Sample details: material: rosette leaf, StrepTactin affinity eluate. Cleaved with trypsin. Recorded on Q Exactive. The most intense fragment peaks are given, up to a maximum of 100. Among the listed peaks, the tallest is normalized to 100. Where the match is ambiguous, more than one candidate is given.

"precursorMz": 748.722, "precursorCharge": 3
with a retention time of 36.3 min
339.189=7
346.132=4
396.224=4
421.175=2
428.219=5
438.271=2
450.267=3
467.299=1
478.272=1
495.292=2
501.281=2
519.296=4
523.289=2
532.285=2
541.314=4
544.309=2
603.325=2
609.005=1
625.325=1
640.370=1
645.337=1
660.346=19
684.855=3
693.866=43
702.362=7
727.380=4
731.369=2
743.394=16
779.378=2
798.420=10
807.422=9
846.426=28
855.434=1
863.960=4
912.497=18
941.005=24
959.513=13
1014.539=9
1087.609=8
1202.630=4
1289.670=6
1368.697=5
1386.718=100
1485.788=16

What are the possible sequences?
- DTFGPIQVPSDKLWGAQTQR - firm

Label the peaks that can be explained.
396.224 → GPIQ internal
421.175 → b4
428.219 → PSDK internal
438.271 → PIQV internal
532.285 → y4
544.309 → y9++
603.325 → y5
645.337 → y11++
660.346 → y6
684.855 → y12-H2O++
693.866 → y12++
727.380 → PSDKLW internal
743.394 → y13++
798.420 → y14-H2O++
807.422 → y14++
846.426 → y7
863.960 → y15++
912.497 → y16++
941.005 → y17++
959.513 → y8
1014.539 → y18++
1087.609 → y9
1202.630 → y10
1289.670 → y11
1368.697 → y12-H2O
1386.718 → y12
1485.788 → y13

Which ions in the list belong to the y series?
y4, y5, y6, y7, y8, y9, y10, y11, y12, y13, y14, y15, y16, y17 and y18.

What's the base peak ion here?
The annotation at m/z 1386.718 is y12, which stands for the last 12 residues (PSDKLWGAQTQR), charge 1+.